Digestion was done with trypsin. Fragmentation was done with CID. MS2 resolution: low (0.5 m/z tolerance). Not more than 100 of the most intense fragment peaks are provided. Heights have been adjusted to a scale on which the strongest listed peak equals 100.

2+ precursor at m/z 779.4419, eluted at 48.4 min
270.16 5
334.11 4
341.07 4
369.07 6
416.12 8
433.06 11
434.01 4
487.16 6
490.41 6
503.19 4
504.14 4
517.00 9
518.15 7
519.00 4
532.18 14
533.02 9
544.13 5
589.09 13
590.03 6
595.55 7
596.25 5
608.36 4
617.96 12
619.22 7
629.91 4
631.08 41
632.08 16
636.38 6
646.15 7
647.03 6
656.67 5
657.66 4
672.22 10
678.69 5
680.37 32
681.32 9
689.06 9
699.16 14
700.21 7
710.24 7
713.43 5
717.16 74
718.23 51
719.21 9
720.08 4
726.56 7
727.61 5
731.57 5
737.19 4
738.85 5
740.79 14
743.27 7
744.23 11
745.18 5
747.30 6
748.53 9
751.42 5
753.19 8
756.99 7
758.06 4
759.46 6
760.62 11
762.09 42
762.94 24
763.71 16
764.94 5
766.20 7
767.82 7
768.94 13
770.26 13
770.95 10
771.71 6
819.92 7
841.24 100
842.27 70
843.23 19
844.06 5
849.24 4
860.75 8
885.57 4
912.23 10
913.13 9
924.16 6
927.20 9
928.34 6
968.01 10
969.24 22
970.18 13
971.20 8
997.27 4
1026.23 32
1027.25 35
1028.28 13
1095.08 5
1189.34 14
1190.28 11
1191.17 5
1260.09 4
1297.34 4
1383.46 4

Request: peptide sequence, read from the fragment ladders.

From precursor m/z 779.4419 and charge 2+, the neutral mass comes to 1556.869 Da.

Stepping through the y ions from the C-terminus, beginning from water plus a proton (19.018):
y? 416.12: +397.10 = a gap, not read here
y? 544.13: +128.01 = K/Q
y? 631.08: +86.95 = S
y? 744.23: +113.15 = L/I
y? 841.24: +97.01 = P
y? 912.23: +70.99 = A
y? 969.24: +57.01 = G
y? 1026.23: +56.99 = G
y? 1189.34: +163.11 = Y
Spacing between the final y ion and MH+: 368.54 = a gap, not read here

The b series is read from the N-terminus and starts from a proton (1.007):
b? 369.07: +368.06 = a gap, not read here
b? 532.18: +163.11 = Y
b? 589.09: +56.91 = G
b? 646.15: +57.06 = G
b? 717.16: +71.01 = A
b? 927.20: +210.04 = a gap that fits L/I + P (order open)
b? 1383.46: +456.26 = a gap, not read here
Between the last b ion and the whole peptide (MH+ - H2O): 156.41 = R

From b 1383.46, y 416.12 and the neutral mass: 240.70 = a gap that fits K/Q + L/I (order open)

From these steps alone: [gap 368.06]YGGAPLS(K/Q)[gap 240.70]R. I and L are not distinguished.

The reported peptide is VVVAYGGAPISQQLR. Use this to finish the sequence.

368.06 = VVVA (calculated 368.242)
240.70 = QL (calculated 241.143)
Whole peptide: calculated 1556.867 Da, measured 1556.869.

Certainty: 0.99
Ions assigned:
341.07 a(4)
369.07 b(4)
416.12 y(3)
532.18 b(5)
544.13 y(4)
589.09 b(6)
590.03 b(6) 13C
631.08 y(5)
632.08 y(5) 13C
646.15 b(7)
680.37 y(13)^2
699.16 b(8)-H2O
700.21 b(8)-H2O 13C
717.16 b(8)
744.23 y(6)
745.18 y(6) 13C
770.26 precursor-H2O^2
841.24 y(7)
842.27 y(7) 13C
912.23 y(8)
927.20 b(10)
928.34 b(10) 13C
969.24 y(9)
970.18 y(9) 13C
1026.23 y(10)
1189.34 y(11)
1190.28 y(11) 13C
1383.46 b(14)